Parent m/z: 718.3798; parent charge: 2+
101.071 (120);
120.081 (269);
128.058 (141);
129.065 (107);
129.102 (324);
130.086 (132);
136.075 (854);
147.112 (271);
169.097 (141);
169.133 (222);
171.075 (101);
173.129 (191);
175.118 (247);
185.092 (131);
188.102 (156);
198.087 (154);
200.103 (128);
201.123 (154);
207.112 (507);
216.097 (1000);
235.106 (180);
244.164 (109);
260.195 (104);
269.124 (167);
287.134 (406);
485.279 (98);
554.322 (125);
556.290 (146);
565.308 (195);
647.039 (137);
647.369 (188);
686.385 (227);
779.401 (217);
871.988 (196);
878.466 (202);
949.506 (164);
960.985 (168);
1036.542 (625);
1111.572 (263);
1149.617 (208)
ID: NTAISAVVDNYIR
Probability correct: 0.99
Monoisotopic mass: 1434.7467 Da
Taxon: Homo sapiens
Specificity: one end was not made by the enzyme
Peak identities:
136.075,immonium Y
173.129,int(IS-CO)
175.118,y1+
188.102,a2+
198.087,b2-H2O+
201.123,int(IS)
216.097,b2+
269.124,b3-H2O+
287.134,b3+
565.308,y4+
779.401,y6+
878.466,y7+
949.506,y8+
1036.542,y9+
1149.617,y10+

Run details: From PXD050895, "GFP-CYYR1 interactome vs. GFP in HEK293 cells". The sample analysed here came from Homo sapiens. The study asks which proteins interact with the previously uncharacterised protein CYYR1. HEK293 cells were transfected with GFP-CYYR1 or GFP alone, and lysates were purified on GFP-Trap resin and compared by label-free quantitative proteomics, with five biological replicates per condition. Sample conditions: strain: HEK293; material: cell lysate; extract: GFP-Trap affinity pull-down. Protease: trypsin. Mass spectrometer: Q Exactive HF-X. Fragmentation method: HCD.